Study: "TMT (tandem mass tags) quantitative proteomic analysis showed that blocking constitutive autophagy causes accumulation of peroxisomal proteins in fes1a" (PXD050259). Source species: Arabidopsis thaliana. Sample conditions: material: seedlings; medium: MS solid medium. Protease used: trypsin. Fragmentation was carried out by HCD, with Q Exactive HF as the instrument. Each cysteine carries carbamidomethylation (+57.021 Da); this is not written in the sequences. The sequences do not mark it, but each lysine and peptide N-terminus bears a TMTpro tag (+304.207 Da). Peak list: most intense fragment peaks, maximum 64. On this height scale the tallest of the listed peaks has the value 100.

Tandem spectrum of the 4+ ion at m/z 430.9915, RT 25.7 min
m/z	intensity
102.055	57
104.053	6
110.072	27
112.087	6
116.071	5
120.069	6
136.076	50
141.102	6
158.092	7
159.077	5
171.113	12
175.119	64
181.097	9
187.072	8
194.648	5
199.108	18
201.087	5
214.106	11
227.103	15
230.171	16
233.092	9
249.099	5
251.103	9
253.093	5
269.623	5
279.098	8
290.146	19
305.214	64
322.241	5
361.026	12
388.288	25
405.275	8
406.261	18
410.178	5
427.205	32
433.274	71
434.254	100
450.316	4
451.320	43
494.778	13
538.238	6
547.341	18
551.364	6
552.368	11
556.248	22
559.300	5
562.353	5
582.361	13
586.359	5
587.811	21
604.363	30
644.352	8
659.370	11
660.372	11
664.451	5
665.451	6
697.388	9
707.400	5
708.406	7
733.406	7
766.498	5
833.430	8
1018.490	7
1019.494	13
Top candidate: ELGEKEHDR (confidence 99%)
Mods: only the fixed ones; Molecular formula: C61[13C]14H123N17[15N]4O24; Precursor error: -1.9 ppm; Share of listed intensity explained: 56%; Bond coverage: 8 of 8; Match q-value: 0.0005; Neutral mass: 1719.937 Da; Order not shown by the fragments: none
Assigned peaks: 102.055 is imm E; 110.072 is imm H; 112.087 is imm R-NH3; 158.092 is y1-NH3; 159.077 is internal GE-CO; 171.113 is internal LG; 175.119 is y1; 187.072 is internal GE; 214.106 is y3²⁺; 253.093 is internal HD; 269.623 is y4-H2O²⁺; 290.146 is y2; 305.214 is intact tag; 406.261 is a1; 410.178 is y3-NH3; 427.205 is y3; 434.254 is b1; 494.778 is y5²⁺; 538.238 is y4-H2O; 547.341 is b2; 556.248 is y4; 559.300 is y6²⁺; 562.353 is internal EK; 587.811 is y7²⁺; 604.363 is b3; 644.352 is y8²⁺; 707.400 is b7-H2O²⁺; 733.406 is b4